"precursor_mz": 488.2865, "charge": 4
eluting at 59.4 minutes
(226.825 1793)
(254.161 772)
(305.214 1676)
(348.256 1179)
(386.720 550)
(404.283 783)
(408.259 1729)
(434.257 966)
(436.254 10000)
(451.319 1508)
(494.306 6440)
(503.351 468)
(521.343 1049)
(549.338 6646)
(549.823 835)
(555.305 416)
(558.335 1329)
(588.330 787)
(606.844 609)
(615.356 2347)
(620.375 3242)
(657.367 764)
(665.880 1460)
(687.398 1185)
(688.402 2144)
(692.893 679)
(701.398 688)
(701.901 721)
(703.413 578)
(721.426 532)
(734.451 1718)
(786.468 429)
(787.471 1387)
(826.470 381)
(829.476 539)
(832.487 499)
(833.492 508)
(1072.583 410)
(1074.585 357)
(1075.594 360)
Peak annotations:
b(1): 436.254
b(2): 549.338
y(5)^2: 494.306
b(3): 620.375
y(7)^2: 615.356
a(1): 408.259
y(3): 734.451
intact tag: 305.214
y(1): 451.319
y(8)^2: 665.880
y(6)^2: 558.335
a(2): 521.343
y(6)-NH3^2: 549.823
int. PR: 254.161
b(9)^2: 657.367
y(9)^2 M+1: 701.901
y(9)^2: 701.398
y(7)-NH3^2: 606.844
b(4)-H2O: 703.413
b(4): 721.426
Sequence: [+304.2071]-MIATNQPRPWK[+304.2071]
Match confidence: 0.99
Formula: C76[13C]14H146N20[15N]4O21S | Error: +0.1 ppm | Bond coverage: 9 of 10 | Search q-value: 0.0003 | From protein: NADH-quinone oxidoreductase subunit B (nuoB, Q6MIR4) | Location: 167-177 | Neutral mass: 1949.117 Da

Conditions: Species: Bdellovibrio bacteriovorus HD100. Experimental condition: strain: HD100 and K-12 MG1655; material: cell pellet; genotype: wild type; medium: Ca/HEPES buffer. Digested with trypsin. Instrument of acquisition: Orbitrap Fusion Lumos.